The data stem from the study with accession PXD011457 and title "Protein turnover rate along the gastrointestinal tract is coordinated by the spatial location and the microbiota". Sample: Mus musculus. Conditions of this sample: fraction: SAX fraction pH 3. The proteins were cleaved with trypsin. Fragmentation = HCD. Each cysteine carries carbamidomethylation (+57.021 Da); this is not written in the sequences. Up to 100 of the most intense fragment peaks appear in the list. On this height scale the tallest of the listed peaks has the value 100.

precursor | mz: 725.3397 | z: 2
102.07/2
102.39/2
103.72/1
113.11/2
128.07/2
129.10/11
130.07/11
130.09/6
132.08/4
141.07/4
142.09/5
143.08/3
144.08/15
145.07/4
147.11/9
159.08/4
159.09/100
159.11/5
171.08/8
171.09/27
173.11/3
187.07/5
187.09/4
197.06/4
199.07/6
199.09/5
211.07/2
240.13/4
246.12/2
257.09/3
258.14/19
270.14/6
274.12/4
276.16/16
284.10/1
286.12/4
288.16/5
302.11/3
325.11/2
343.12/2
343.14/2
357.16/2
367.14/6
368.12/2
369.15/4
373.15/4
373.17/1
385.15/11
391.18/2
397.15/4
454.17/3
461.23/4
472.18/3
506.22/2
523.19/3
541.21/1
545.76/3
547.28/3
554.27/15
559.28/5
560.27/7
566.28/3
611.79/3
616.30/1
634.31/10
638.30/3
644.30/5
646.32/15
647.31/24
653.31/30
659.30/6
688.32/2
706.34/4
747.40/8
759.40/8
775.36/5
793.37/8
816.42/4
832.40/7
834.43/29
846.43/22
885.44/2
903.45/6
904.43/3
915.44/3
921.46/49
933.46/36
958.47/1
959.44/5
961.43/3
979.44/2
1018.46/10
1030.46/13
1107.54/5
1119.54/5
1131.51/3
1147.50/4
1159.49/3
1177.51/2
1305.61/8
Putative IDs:
- KEGSSPKEDTEDK (90%)
Mods: none; Chemical formula: C58H96N16O27; Calculated monoisotopic mass: 1448.6631 Da; Precursor mass error: +1.2 ppm; Cleavages seen: 3 of 12; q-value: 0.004; Organism: Mus musculus; Precursor neutral mass: 1448.665 Da; Residues whose order the peaks leave open: K1-E2, G3-T10, E11-D12
Identified fragments:
- y1-H2O, 129.10
- y1-NH3, 130.09
- y1, 147.11
- b2-H2O, 240.13
- b2, 258.14
- y3-H2O, 373.17
- y3, 391.18